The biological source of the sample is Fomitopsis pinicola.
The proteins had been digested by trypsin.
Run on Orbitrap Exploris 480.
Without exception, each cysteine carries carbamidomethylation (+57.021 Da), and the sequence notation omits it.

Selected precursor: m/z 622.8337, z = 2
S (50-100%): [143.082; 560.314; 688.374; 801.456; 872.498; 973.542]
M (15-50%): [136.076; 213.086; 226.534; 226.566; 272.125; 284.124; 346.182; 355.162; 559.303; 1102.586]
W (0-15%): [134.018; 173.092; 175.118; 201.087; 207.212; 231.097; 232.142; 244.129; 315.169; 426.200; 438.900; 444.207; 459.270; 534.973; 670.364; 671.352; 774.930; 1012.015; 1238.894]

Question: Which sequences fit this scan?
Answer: AAETALQTLNGR
Confidence: secure
Other contenders: none

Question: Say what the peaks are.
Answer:
  143.082 b2
  173.092 internal TA
  175.118 y1
  201.087 internal AE
  213.086 internal ET-18
  231.097 internal ET
  232.142 y2
  244.129 a3
  272.125 b3
  346.182 y3
  355.162 b4-18
  426.200 b5-18
  444.207 b5
  459.270 y4
  560.314 y5
  670.364 y6-18
  671.352 y6-17
  688.374 y6
  801.456 y7
  872.498 y8
  973.542 y9
  1102.586 y10